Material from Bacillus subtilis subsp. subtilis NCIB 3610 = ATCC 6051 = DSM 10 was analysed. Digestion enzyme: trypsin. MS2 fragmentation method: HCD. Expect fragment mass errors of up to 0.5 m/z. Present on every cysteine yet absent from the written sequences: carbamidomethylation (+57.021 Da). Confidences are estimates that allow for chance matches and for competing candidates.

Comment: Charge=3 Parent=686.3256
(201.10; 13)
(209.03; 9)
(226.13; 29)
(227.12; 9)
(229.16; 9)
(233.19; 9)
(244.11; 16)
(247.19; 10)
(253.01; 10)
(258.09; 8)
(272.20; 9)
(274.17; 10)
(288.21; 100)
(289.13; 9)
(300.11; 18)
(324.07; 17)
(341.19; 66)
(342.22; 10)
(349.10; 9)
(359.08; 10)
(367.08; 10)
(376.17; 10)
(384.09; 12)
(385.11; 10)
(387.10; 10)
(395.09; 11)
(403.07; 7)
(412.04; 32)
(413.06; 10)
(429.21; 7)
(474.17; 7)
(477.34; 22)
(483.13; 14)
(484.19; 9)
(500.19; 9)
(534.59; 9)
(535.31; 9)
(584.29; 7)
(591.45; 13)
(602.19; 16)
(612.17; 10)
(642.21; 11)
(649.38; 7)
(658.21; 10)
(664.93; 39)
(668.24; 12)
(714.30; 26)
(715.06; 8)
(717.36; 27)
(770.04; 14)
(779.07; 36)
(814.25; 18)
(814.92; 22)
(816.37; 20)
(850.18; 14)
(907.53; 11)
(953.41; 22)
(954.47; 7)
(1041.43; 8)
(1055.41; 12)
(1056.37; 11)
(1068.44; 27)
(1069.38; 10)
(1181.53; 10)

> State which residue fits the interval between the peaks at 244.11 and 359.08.
The spacing of 114.97 matches aspartate (D), whose residue mass is 115.03.

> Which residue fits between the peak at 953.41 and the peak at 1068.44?
Peak-to-peak difference 115.03; matches aspartate (D), residue mass 115.03.

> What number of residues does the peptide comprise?
18 residues in total.

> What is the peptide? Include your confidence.
ENDAAEVFIDHVDQADIR [99%]

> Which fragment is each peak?
b2-18 = 226.13, b2 = 244.11, y2 = 288.21, b3-18 = 341.19, b3 = 359.08, y3 = 403.07, b4-18 = 412.04, b4-18 isotope = 413.06, y4 = 474.17, y8^2+ = 477.34, b5-18 = 483.13, y9^2+ = 534.59, y5-18 = 584.29, y10^2+ = 591.45, y5 = 602.19, b6-18 or b11-18^2+ = 612.17, y11^2+ = 664.93, y12^2+ = 714.30, y6 = 717.36, y13^2+ = 779.07, y14^2+ = 814.25, y7 = 816.37, y15^2+ = 850.18, y16^2+ = 907.53, y8 = 953.41, y8 isotope = 954.47, y9 = 1068.44, y9 isotope = 1069.38, y10 = 1181.53

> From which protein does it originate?
Uncharacterized protein YhcB (yhcB, P54586), residues 27 to 44.

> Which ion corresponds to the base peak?
m/z 288.21 = y2; the last 2 residues (IR), charge 1+.

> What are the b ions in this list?
b2 and b3.